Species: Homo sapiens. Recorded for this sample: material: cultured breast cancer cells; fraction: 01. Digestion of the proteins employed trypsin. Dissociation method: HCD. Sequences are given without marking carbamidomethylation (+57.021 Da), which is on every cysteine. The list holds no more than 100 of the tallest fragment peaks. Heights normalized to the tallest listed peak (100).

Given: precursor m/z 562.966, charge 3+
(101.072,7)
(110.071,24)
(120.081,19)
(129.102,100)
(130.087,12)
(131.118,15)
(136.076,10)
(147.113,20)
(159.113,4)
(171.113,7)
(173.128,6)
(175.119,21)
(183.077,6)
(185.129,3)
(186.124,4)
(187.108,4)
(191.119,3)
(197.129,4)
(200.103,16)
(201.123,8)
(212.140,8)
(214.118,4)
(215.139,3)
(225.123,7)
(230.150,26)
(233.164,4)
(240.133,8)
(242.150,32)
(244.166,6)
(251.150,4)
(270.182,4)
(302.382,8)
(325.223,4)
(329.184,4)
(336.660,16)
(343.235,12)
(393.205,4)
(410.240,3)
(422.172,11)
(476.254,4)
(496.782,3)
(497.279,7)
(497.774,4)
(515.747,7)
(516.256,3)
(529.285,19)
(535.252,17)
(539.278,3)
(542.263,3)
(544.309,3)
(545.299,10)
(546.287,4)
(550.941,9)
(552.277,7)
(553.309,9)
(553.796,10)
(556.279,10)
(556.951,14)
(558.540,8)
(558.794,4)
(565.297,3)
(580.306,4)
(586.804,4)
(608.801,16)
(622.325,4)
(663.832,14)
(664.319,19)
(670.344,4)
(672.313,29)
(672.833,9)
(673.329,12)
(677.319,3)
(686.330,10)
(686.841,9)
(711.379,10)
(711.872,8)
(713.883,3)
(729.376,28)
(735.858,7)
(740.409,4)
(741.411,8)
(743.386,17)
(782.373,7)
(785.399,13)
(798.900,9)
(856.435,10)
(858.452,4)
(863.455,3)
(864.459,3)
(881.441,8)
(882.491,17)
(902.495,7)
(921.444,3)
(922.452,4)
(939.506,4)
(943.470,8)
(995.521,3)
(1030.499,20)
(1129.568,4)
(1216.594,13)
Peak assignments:
m/z 129.102: y1-H2O
m/z 672.313: y5
m/z 729.376: y13(2+)
m/z 230.150: b2
m/z 110.071: immonium H
m/z 1030.499: y9
m/z 147.113: y1
m/z 664.319: y12-NH3(2+)
m/z 529.285: y14(3+)
m/z 535.252: y4
m/z 336.660: y5(2+)
m/z 608.801: y11(2+)
m/z 663.832: y12-H2O(2+)
m/z 1216.594: y11
m/z 785.399: y6
m/z 673.329: y12(2+) isotope
m/z 130.087: y1-NH3
m/z 343.235: b3
m/z 422.172: y3
m/z 856.435: y7
m/z 556.279: y10-H2O(2+)
m/z 672.833: y12(2+)
m/z 943.470: y8
m/z 212.140: b2-H2O
m/z 515.747: y9(2+)
m/z 902.495: b9
m/z 101.072: immonium Q
m/z 393.205: y6(2+)
m/z 325.223: b3-H2O
m/z 1129.568: y10
m/z 329.184: int LQS
Putative peptide: TKLQSVSSAIHLCDK (prob. 0.99)
Bond coverage: 13 of 14 | Source protein: Receptor-interacting serine/threonine-protein kinase 2 (RIPK2, O43353) | Neutral mass: 1685.876 Da